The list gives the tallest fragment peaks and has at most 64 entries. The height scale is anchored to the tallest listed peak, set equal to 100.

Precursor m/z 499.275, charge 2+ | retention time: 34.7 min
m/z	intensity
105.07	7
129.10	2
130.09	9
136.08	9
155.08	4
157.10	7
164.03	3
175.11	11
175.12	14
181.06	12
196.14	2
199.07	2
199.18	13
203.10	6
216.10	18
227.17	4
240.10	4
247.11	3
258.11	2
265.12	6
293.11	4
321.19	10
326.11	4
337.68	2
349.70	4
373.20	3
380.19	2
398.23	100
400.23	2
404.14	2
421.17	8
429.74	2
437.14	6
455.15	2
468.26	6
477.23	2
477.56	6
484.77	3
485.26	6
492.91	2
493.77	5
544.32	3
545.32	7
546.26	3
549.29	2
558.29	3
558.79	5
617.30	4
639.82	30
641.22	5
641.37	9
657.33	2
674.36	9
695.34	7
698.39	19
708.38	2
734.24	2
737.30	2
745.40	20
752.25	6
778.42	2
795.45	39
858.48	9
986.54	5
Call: TTPGPQQLR (very high)
PTMs: none
Formula: C42H72N14O14
Bonds covered: 5 of 8
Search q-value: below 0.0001
Observed mass: 996.535 Da
Stretches of unproven order: Q6-L8
Fragment assignments: 398.23 [y7 2+]; 795.45 [y7]; 698.39 [y6]; 175.12 [y1]; 175.11 [a2]; 321.19 [y5 2+]; 641.37 [y5]; 203.10 [b2]; 349.70 [y6 2+]; 155.08 [internal-PG]; 544.32 [y4]; 778.42 [y7-NH3]; 380.19 [internal-PGPQ]

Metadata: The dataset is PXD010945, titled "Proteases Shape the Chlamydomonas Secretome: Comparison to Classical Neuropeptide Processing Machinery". Sample organism: Chlamydomonas reinhardtii. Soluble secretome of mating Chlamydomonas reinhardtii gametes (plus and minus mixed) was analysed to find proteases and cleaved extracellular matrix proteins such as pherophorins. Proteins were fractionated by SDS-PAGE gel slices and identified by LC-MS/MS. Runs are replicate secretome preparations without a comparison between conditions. Sample conditions: material: soluble secretome of mating gametes; extract: SDS-PAGE gel slice, tryptic digest. Proteins were cut into peptides with trypsin. Run on Orbitrap Fusion.